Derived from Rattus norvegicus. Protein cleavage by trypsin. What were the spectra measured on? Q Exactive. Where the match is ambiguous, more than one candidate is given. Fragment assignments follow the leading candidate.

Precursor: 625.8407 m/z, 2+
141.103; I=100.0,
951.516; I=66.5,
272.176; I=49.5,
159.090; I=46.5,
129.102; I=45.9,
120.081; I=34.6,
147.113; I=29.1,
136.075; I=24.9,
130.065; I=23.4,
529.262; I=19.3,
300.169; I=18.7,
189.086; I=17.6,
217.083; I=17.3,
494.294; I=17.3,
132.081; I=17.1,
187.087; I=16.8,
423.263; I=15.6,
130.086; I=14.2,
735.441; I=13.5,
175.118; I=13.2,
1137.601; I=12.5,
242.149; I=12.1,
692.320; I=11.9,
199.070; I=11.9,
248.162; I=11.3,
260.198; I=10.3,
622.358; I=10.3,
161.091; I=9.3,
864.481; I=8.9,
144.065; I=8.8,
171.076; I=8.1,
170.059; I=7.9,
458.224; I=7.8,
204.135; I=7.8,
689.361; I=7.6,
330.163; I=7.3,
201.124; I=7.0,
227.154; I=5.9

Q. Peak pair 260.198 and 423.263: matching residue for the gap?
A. A residue mass of 163.063, that of tyrosine (Y), matches the observed gap of 163.065.

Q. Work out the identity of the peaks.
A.
y1 +K 147.113
y2 +I 260.198
y3 +Y 423.263
y4 +A 494.294
y5 +Q 622.358
y6 +L 735.441
y7 +E 864.481
y8 +S 951.516
y9 +W 1137.601
b2 +IW 300.169
y1-H2O 129.102
y1-NH3 130.086
a2 272.176
internal SE-CO 189.086
internal SE-H2O 199.070
internal SE 217.083
internal LQ 242.149
internal SELQ 458.224
immonium Y 136.075
immonium W 159.090

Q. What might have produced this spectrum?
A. IWSELQAYIK (confidence 0.99)

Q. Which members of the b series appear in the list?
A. b2.

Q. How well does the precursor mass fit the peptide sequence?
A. The calculated m/z equals 625.8426; accordingly, the error equals -3.1 ppm.

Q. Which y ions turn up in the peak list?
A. y1, y2, y3, y4, y5, y6, y7, y8 and y9.

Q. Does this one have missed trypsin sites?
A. No missed sites.